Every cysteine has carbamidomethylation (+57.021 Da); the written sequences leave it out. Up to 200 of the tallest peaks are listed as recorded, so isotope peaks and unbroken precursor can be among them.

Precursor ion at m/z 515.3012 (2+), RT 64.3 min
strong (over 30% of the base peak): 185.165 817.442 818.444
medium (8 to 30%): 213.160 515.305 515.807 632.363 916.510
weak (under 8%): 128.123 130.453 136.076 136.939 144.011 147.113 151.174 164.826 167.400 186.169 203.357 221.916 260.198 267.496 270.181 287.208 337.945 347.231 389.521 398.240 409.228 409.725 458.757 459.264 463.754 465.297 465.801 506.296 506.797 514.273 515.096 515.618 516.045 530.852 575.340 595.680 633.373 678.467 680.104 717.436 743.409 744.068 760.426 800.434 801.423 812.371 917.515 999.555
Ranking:
  LVGQGK(succ)SLK (prob. 0.99)
Modifications: succinylation on K6; Calculated monoisotopic mass: 1028.5866 Da; Mass error: +1.2 ppm; Matched intensity: 85%; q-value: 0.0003; Protein match: ATP synthase subunit 5, mitochondrial (ATP5, P09457); Order not shown by the fragments: none
Assignments: [(147.113, "y1"), (260.198, "y2"), (347.231, "y3"), (575.340, "y4"), (632.363, "y5"), (760.426, "y6"), (817.442, "y7"), (409.228, "y7(2+)"), (916.510, "y8"), (458.757, "y8(2+)"), (213.160, "b2"), (270.181, "b3"), (398.240, "b4"), (185.165, "a2"), (506.296, "parent-H2O(2+)"), (515.305, "parent(2+)"), (186.169, "a2 iso1"), (409.725, "y7(2+) iso1"), (506.797, "parent-H2O(2+) iso1"), (515.807, "parent(2+) iso1"), (818.444, "y7 iso1"), (917.515, "y8 iso1")]

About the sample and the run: Organism: Saccharomyces cerevisiae. The sample: material: mitochondria (mitoplasts); genotype: wild type; extract: anti-succinyllysine enrichment. The proteins had been digested by trypsin. Fragmentation: HCD; instrument: LTQ Orbitrap Elite.